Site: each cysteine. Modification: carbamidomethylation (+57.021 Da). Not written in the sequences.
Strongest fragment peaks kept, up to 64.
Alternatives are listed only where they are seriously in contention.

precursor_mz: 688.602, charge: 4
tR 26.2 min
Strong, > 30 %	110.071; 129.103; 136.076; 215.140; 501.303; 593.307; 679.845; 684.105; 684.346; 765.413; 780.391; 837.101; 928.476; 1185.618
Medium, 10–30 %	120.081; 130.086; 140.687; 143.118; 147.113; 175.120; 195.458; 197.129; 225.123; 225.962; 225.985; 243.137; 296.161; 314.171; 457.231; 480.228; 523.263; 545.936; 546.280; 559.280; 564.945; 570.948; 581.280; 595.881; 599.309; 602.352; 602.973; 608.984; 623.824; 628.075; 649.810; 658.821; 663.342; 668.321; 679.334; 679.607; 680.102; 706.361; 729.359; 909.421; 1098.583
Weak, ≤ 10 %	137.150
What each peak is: imm H at 110.071, y1-H2O at 129.103, y1-NH3 at 130.086, imm Y at 136.076, y1 at 147.113, a2 at 215.140, b2-H2O at 225.123, b2 at 243.137, b3-H2O at 296.161, b3 at 314.171, y5 at 501.303, b17(3+) at 570.948, y11(2+) at 593.307, y6 at 602.352, b13-H2O(2+) at 649.810, b13(2+) at 658.821, p-H2O(4+) at 684.105, p-NH3(4+) at 684.346, b14-H2O(2+) at 706.361, y7 at 765.413, y22(3+) at 780.391, y24(3+) at 837.101, y8 at 928.476, y10 at 1098.583, y11 at 1185.618
Proposed sequence: ELAVHQSGHNSGVIHSGIYYTPGSLK
Confidence in the match: 0.90
Modified residues: none | Molecular formula: C122H187N35O38 | Theoretical neutral mass: 2750.3776 Da | Explained intensity: 64% | Neutral mass: 2750.379 Da

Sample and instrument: Origin (species): Scophthalmus maximus. Conditions of this sample: material: liver lipid droplets; time: 48 hours post-injection; treatment: PBS injection (control). Digestion was done with trypsin. Tandem mass spectra were obtained on Q Exactive HF by means of HCD fragmentation.